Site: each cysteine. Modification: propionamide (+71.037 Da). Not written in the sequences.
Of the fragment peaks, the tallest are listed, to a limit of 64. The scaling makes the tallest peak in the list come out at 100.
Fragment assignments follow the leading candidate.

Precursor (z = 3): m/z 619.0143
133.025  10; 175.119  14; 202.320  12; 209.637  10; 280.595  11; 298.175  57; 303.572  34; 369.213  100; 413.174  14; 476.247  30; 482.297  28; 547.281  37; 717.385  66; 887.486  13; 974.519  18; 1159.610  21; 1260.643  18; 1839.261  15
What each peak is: 175.12 = y1, 476.25 = y4, 547.28 = y5, 717.39 = y7, 887.49 = y9, 974.52 = y10, 1159.61 = y13, 1260.64 = y14, 298.18 = b3, 369.21 = b4, 482.30 = b5
Peptide call: (fo)-GLVALITGGASGLGLATAER, probability 0.85
Calculated mass: 1854.0211 Da | Precursor error: -0.0 ppm | Share of listed intensity explained: 79% | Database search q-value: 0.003 | Taxon: Bos taurus | Measured neutral mass: 1854.021 Da

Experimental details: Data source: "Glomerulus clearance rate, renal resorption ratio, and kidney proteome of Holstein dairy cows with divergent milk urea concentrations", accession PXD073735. This one is from Bos taurus. Sample details: strain: German Holstein; material: kidney cortex and medulla; medium: total mixed ration, 15% crude protein. Digest: trypsin. Measurements were performed with Q Exactive HF as the instrument.